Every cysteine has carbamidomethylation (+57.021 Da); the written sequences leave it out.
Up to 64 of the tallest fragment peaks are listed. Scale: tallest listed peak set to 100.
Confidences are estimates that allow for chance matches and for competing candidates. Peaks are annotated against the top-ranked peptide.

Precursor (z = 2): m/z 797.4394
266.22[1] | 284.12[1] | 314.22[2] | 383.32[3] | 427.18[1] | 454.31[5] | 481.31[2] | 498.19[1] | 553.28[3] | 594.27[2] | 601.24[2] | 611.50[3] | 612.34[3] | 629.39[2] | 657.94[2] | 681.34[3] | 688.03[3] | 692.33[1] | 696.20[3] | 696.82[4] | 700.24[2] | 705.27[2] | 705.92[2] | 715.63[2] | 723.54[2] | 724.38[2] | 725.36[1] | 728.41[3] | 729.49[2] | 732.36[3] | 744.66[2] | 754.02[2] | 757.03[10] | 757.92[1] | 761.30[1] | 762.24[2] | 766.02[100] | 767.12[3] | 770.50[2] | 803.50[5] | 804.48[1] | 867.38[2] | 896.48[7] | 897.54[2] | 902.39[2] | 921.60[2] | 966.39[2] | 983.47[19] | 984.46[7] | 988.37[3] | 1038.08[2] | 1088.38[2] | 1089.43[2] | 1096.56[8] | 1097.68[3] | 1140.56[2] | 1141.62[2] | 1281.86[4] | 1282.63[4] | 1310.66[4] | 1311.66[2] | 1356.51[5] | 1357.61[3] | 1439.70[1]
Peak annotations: {"y2": 284.12, "y3": 383.32, "y4": 454.31, "y5": 553.28, "y9": 983.47, "y10": 1096.56, "b6": 611.50, "b11": 1140.56, "b13": 1310.66, "b14": 1439.70, "y9-NH3": 966.39, "y9 M+1": 984.46, "y10 M+1": 1097.68, "b11 M+1": 1141.62, "b13 M+1": 1311.66}
Proposed peptide: ALQGQISSQQVAVEK[+8.0142] (prob. 0.99)
Modified residues: a heavy SILAC label on K15 | Formula: C61[13C]6H116N18[15N]2O24 | Monoisotopic mass: 1592.8613 Da | Intensity explained: 23% | Backbone bonds with an ion: 7 of 14 | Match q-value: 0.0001 | Protein's organism: Homo sapiens | Stretches of unproven order: A1-Q5, S7-Q10

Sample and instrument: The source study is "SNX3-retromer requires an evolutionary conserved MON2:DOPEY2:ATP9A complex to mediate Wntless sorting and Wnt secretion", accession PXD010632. The sample was obtained from Homo sapiens. The study identifies interaction partners of the retromer-associated sorting nexin SNX3 in human cells to understand how SNX3-retromer sorts the Wnt chaperone Wntless. GFP, GFP-SNX3 and GFP-SNX12 expressing RPE-1 cells were SILAC-labelled, immunoisolated with GFP traps, pooled and analysed together in one multiplexed LC-MS/MS dataset. Conditions of this sample: strain: RPE-1; material: cell lysate; extract: GFP nanotrap immunoprecipitation; silac channels: GFP (light), GFP-SNX3 (medium), GFP-SNX12 (heavy). The protein sample was treated with trypsin for digestion. Fragmentation by CID; spectra measured on LTQ Orbitrap Velos. Fragment m/z values are accurate only to about 0.5.